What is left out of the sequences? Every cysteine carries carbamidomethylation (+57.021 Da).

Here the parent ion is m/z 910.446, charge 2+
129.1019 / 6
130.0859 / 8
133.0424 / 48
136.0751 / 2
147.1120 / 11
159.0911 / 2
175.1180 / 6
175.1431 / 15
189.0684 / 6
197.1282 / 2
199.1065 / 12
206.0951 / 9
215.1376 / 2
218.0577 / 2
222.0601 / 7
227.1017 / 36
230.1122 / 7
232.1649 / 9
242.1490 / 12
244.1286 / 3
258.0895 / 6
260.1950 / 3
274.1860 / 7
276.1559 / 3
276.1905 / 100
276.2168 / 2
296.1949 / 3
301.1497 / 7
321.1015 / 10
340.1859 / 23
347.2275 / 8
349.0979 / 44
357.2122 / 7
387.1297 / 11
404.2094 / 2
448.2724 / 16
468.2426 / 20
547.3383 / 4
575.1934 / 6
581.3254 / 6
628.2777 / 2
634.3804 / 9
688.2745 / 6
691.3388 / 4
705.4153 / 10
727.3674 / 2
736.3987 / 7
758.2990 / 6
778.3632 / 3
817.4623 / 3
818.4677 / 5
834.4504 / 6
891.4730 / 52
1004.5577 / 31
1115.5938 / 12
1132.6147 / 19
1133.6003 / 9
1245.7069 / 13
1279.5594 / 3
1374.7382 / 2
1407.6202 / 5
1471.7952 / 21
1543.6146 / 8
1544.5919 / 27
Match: MGCPELQIGEASVTSLK [0.99]
Modified residues: only the fixed ones
Molecular formula: C76H130N20O27S2
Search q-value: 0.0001
Protein: Transmembrane protein 209 (Tmem209, Q8BRG8)
Location: 365-381
Protein's organism: Mus musculus
Observed mass: 1818.877 Da
Residues whose order the peaks leave open: M1-G2, A11-S12
Fragment ions: 129.10 y1-H2O+ | 130.09 y1-NH3+ | 133.04 imm C(cam) | 147.11 y1+ | 189.07 b2+ | 199.11 int PE-CO | 218.06 int GC | 227.10 int PE | 242.15 int LQ | 258.09 int CP | 260.20 y2+ | 321.10 a3+ | 340.19 int PEL | 347.23 y3+ | 349.10 b3+ | 387.13 int CPE | 448.27 y4+ | 468.24 int PELQ | 547.34 y5+ | 575.19 b5+ | 581.33 int PELQI | 688.27 b6+ | 705.42 y7+ | 736.40 y14++ | 834.45 y8+ | 891.47 y9+ | 1004.56 y10+ | 1115.59 y11-NH3+ | 1132.61 y11+ | 1245.71 y12+ | 1374.74 y13+ | 1471.80 y14+

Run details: The biological material was derived from Mus musculus. Conditions of this sample: material: male germ cells; fraction: fraction 2. Peptides were produced with trypsin as the protease. Acquisition details: instrument Q Exactive HF, fragmentation HCD.